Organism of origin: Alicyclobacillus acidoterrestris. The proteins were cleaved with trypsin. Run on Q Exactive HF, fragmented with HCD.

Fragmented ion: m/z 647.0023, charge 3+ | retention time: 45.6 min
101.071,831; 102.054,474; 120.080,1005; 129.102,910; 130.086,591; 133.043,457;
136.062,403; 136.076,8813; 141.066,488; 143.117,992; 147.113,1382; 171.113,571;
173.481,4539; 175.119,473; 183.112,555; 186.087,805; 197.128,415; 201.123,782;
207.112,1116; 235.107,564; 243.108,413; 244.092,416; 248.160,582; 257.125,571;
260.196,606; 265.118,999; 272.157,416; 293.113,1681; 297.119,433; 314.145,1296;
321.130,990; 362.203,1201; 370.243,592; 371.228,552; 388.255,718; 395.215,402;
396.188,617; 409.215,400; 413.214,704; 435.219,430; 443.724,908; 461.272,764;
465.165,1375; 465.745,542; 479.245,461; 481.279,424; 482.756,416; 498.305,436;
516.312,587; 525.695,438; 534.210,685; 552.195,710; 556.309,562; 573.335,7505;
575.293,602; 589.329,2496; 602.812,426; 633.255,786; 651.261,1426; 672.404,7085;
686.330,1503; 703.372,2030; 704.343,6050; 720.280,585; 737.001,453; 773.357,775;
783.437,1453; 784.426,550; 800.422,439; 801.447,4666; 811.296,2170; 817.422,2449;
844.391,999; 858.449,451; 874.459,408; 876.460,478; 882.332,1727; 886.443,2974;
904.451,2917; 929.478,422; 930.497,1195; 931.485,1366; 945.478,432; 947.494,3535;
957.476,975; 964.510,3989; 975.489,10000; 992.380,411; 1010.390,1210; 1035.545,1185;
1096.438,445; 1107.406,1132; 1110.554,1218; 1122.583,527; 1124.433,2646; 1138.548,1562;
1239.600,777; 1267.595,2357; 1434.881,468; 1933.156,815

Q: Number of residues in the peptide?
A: Its length is 17 residues.

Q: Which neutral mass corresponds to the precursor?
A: Neutral mass: 1937.985 Da; formula: (m/z − 1.00728) × 3.

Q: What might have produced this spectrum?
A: EFRGVDLSAYEVGQQLK, probability 99%

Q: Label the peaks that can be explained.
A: b9+ 975.489 | immonium Y 136.076 | y5+ 573.335 | y6+ 672.404 | b6+ 704.343 | y7+ 801.447 | y8+ 964.510 | a9+ 947.494 | b8-H2O+ 886.443 | b8+ 904.451 | b7+ 817.422 | b11+ 1267.595 | internal-YE 293.113 | b10+ 1138.548 | b6-H2O+ 686.330 | y7-H2O+ 783.437 | y1+ 147.113 | internal-GQQ 314.145 | a10+ 1110.554 | y9+ 1035.545 | internal-AY-CO 207.112 | immonium F 120.080 | internal-YE-CO 265.118 | b9-H2O+ 957.476 | y1-H2O+ 129.102 | b8-H2O++ 443.724 | immonium Q 101.071 | internal-GQ 186.087 | internal-LS 201.123 | a11+ 1239.600 | y3+ 388.255 | internal-VGQQ 413.214 | y2+ 260.196 | y3-H2O+ 370.243 | y1-NH3+ 130.086 | y4+ 516.312 | internal-QQ 257.125 | internal-AY 235.107 | y5-NH3+ 556.309 | internal-LS-H2O 183.112 | y3-NH3+ 371.228 | y7-NH3+ 784.426 | y10+ 1122.583 | a8+ 876.460 | a1+ 102.054 | b9-H2O++ 479.245 | y4-H2O+ 498.305 | y8++ 482.756 | b7++ 409.215

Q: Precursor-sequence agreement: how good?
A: The mass error is +0.2 ppm, as the calculated m/z is 647.0022.

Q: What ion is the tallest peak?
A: m/z: 975.489 | Ion: b9+ | Description: the first 9 residues (EFRGVDLSA), charge 1+

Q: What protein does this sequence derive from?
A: Large ribosomal subunit protein uL3 (rplC, T0D820), residues 81 to 97.

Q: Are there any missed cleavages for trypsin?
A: It contains 1, located after R3.